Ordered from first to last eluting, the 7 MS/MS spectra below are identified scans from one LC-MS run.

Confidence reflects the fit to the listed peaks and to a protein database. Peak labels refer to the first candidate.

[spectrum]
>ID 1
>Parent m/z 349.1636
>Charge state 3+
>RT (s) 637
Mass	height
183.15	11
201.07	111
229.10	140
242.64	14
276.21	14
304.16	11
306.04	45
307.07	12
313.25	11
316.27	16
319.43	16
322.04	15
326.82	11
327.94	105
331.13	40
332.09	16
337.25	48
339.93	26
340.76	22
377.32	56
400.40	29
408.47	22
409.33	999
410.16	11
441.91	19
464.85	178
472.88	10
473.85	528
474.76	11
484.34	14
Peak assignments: y7²⁺ at 409.33 | y8²⁺ +E at 473.85 | b2 +VE at 229.10 | y7-H2O²⁺ at 400.40 | y8-H2O²⁺ at 464.85 | a2 at 201.07
Peptide call: VEDAM(ox)HATR [0.98]
PTMs: oxidation on M5
Precursor neutral mass: 1044.469 Da

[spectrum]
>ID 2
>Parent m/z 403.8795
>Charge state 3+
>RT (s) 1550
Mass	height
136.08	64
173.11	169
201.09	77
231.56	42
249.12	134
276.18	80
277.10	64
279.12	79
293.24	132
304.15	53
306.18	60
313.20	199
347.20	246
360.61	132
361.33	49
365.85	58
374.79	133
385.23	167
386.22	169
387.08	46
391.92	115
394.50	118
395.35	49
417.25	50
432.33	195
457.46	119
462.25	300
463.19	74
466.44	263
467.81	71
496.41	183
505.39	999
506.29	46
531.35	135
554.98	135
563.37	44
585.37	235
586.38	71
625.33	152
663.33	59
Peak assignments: y2 +TR at 276.18 | y3 +A at 347.20 | y4 +D at 462.25 | y5 +Y at 625.33 | y5²⁺ at 313.20 | y8²⁺ +RVE at 505.39 | y9²⁺ +V at 554.98 | b2 +TV at 201.09 | b5 +RVE at 585.37 | b5²⁺ at 293.24 | b6²⁺ +Y at 374.79 | b7²⁺ +D at 432.33 | b8²⁺ +A at 467.81 | y5-H2O²⁺ at 304.15 | y8-H2O²⁺ at 496.41 | b6-H2O²⁺ at 365.85 | a2 at 173.11 | Y immonium at 136.08 | y4+i at 463.19 | b5+i at 586.38
Peptide call: TVRVEYDATR [0.99]
PTMs: none
Source protein: HMA domain-containing protein (GRAN_4415, A0A4Q0T1A6)
Precursor neutral mass: 1208.617 Da

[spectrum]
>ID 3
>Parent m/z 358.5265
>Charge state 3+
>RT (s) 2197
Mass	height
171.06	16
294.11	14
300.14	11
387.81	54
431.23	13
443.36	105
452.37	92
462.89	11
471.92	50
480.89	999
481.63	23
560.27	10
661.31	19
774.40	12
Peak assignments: y3 +HFK at 431.23 | y4 +E at 560.27 | y5 +T at 661.31 | y6 +L at 774.40 | y6²⁺ at 387.81 | y7²⁺ +E at 452.37 | y8²⁺ +G at 480.89 | b2 +IG at 171.06 | b3 +E at 300.14 | y7-H2O²⁺ at 443.36 | y8-H2O²⁺ at 471.92
Peptide call: IGELTEHFK [0.99]
PTMs: none
Source protein: Small ribosomal subunit protein uS15 (rpsO, A0A4V1L5H8)
Precursor neutral mass: 1072.558 Da

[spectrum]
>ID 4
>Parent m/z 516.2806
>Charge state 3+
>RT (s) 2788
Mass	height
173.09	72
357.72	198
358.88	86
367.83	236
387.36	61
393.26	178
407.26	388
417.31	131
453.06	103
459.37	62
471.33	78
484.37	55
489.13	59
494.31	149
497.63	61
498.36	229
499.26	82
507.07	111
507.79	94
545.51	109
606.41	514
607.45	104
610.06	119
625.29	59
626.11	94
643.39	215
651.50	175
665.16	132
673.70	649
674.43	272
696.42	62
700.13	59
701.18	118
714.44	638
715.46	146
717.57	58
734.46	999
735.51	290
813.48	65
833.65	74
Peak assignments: y4 at 459.37 | y5 +F at 606.41 | y6 +Q at 734.46 | y6²⁺ at 367.83 | y7 +V at 833.65 | y7²⁺ at 417.31 | y8²⁺ +A at 453.06 | y10²⁺ +GQ at 545.51 | y11²⁺ +E at 610.06 | y12²⁺ +Q at 673.70 | b6 at 643.39 | b7 +A at 714.44 | b7²⁺ at 357.72 | b8 +V at 813.48 | b8²⁺ at 407.26 | b9²⁺ +Q at 471.33 | b12²⁺ +FNV at 651.50 | b13²⁺ +V at 701.18 | y6-NH3 at 717.57 | b5-NH3 at 498.36 | b6-H2O at 625.29 | b7-H2O at 696.42 | b5-NH3+i at 499.26 | y5+i at 607.45 | b7+i at 715.46 | y6+i at 735.51
Peptide call: SLQEGQAVQFNVVK [0.99]
PTMs: none
Precursor neutral mass: 1545.820 Da

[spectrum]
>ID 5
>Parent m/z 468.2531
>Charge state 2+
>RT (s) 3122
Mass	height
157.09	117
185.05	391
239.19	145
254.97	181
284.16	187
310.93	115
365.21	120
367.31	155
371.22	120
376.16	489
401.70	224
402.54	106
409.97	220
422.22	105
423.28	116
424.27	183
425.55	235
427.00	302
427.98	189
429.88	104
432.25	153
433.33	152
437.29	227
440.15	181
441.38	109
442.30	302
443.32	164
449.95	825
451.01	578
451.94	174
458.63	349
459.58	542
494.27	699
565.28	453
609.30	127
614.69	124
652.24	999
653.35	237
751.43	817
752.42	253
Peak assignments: y3 +FRD at 437.29 | y4 +G at 494.27 | y5 +A at 565.28 | y6 +S at 652.24 | y7 +V at 751.43 | y7²⁺ at 376.16 | b2 +IA at 185.05 | b3 +V at 284.16 | b4 +S at 371.22 | b5 +A at 442.30 | b5-H2O at 424.27 | a2 at 157.09 | p-H2O²⁺ at 459.58 | y6+i at 653.35 | y7+i at 752.42
Peptide call: IAVSAGFRD [0.99]
PTMs: none
Source protein: Large ribosomal subunit protein bL34 (rpmH, A0A7W8E5F2)
Precursor neutral mass: 934.492 Da

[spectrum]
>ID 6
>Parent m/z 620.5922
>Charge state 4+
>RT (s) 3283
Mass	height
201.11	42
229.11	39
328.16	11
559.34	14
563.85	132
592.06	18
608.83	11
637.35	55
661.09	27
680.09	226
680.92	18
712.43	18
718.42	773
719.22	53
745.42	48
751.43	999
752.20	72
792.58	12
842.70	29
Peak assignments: y16²⁺ at 842.70 | y18³⁺ +PK at 637.35 | y19³⁺ +A at 661.09 | y20³⁺ +G at 680.09 | y21³⁺ +D at 718.42 | y22³⁺ +V at 751.43 | b2 +DL at 229.11 | b3 +V at 328.16
Peptide call: DLVDGAPKPLKENISKDDAAALAK [0.90]
PTMs: none
Source protein: Large ribosomal subunit protein bL12 (rplL, A0A7W7ZAJ9)
Precursor neutral mass: 2478.340 Da

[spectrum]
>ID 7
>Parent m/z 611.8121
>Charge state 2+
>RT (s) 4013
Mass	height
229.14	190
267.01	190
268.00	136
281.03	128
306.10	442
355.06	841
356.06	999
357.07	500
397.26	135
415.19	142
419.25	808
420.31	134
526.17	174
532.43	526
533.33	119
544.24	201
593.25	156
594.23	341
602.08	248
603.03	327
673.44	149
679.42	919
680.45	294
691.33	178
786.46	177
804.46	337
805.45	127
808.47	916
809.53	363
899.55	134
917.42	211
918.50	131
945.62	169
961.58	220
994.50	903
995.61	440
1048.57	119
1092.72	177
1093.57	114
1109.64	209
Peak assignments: y2 +MR at 306.10 | y3 +I at 419.25 | y4 +L at 532.43 | y5 +F at 679.42 | y6 +E at 808.47 | y8 +GE at 994.50 | y9 +D at 1109.64 | b2 +LD at 229.14 | b4 +GE at 415.19 | b5 +E at 544.24 | b6 +F at 691.33 | b7 +L at 804.46 | b8 +I at 917.42 | b9 +M at 1048.57 | b4-H2O at 397.26 | b5-H2O at 526.17 | b7-H2O at 786.46 | b8-H2O at 899.55 | p-H2O²⁺ at 603.03 | y3+i at 420.31 | y4+i at 533.33 | y5+i at 680.45 | b7+i at 805.45 | y6+i at 809.53 | b8+i at 918.50 | y8+i at 995.61
Peptide call: LDGEEFLIMR [0.99]
PTMs: none
Source protein: Co-chaperonin GroES (groES, A0A7W8E5M4)
Precursor neutral mass: 1221.610 Da

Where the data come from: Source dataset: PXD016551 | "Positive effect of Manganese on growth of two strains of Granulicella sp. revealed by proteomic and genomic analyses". The biological material was derived from Granulicella sp. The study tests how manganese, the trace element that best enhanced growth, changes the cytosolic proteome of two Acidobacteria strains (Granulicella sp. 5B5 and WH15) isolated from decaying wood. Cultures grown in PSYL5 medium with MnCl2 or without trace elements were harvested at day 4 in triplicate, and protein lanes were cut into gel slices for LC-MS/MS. Sample details: strain: 5B5; genome: CP046444; material: cells (cytosolic protein extract); time: day 4 of growth; medium: PSYL5 medium. Proteins were cut into peptides with trypsin. Instrument used: LTQ Orbitrap Velos. Fragmentation used: CID. Fragment tolerance: 0.5 m/z.